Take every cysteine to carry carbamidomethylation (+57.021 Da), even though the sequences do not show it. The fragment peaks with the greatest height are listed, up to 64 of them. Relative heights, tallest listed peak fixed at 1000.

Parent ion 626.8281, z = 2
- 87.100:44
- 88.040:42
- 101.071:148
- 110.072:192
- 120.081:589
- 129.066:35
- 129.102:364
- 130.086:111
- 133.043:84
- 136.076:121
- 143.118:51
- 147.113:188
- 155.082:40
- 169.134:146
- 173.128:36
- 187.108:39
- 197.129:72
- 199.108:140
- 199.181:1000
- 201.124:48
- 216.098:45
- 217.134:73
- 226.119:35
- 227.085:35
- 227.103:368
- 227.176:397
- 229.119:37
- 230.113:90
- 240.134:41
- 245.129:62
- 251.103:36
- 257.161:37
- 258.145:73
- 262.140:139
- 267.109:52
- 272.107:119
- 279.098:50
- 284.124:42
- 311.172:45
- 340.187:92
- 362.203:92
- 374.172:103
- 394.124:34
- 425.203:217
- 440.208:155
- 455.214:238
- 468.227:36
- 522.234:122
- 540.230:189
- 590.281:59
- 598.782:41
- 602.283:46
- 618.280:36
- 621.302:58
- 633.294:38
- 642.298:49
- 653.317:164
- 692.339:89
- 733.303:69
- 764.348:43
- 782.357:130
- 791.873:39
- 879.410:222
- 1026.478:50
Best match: LIFPEIDYDK
Probability correct: 0.99
Mods: none
Chemical formula: C60H89N11O18
Mass error: +2.3 ppm
Matched intensity: 72%
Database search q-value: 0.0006
Source protein: Large ribosomal subunit protein uL5 (rplE, Q99S33)
Residues: 136-145
Protein's organism: Staphylococcus aureus
Specificity: one end was not made by the enzyme
Assignments: 88.040 Imm-D, 120.081 Imm-F, 129.102 y_1-H2O, 130.086 y_1-NH3, 136.076 Imm-Y, 147.113 y_1, 199.108 PE-CO internal, 199.181 a_2, 201.124 ID-CO internal, 217.134 FP-CO internal, 227.103 PE internal, 227.176 b_2, 229.119 ID internal, 245.129 FP internal, 251.103 DY-CO internal, 262.140 y_2, 279.098 DY internal, 340.187 PEI internal, 374.172 FPE internal, 394.124 DYD internal, 425.203 y_3, 440.208 y_7^2+, 455.214 PEID internal, 540.230 y_4, 618.280 PEIDY internal, 653.317 y_5, 733.303 PEIDYD internal, 764.348 y_6-H2O, 782.357 y_6, 879.410 y_7, 1026.478 y_8

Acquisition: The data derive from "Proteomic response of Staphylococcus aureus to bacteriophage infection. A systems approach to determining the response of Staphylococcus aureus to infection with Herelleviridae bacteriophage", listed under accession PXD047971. This sample is of Staphylococcus aureus origin. Sample conditions: strain: SA191REV (sequence type 239); material: cells; medium: LB. Digestion enzyme: trypsin. For these measurements the instrument was Q Exactive HF.